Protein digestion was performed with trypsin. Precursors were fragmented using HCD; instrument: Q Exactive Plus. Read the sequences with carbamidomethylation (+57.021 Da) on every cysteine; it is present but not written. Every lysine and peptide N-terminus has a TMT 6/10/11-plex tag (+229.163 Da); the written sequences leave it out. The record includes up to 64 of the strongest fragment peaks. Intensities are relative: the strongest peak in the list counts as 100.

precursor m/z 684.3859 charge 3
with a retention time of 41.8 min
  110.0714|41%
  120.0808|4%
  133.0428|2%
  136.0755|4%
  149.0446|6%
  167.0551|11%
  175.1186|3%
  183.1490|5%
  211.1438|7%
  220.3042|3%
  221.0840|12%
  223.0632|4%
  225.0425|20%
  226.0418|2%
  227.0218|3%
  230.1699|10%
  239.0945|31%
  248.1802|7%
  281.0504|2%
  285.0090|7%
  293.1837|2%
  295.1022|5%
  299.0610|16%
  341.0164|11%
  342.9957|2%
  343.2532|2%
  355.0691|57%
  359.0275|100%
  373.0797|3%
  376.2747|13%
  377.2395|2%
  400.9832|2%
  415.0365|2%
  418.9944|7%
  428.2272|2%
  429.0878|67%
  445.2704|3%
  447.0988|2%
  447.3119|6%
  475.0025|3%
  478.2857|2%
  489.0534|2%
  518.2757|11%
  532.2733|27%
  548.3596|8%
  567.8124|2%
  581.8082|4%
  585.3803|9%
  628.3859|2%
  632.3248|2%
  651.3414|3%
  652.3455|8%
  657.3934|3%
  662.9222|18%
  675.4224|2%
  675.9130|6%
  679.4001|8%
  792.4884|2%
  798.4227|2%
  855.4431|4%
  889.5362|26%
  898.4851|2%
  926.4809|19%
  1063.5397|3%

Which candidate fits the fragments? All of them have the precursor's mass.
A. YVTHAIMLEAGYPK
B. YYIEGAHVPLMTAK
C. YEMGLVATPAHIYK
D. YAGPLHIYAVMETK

B - YYIEGAHVPLMTAK. Tally of matched b and y ions: 1 for A, 13 for B, 1 for C and 1 for D.

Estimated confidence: almost certain
What each peak is:
110.0714: imm(H)
136.0755: imm(Y)
230.1699: intact tag
376.2747: y1
445.2704: y6++
447.3119: y2
532.2733: b7++
548.3596: y3
581.8082: b8++
679.4001: y4
792.4884: y5
798.4227: b4
855.4431: b5
889.5362: y6
898.4851: a6
926.4809: b6
1063.5397: b7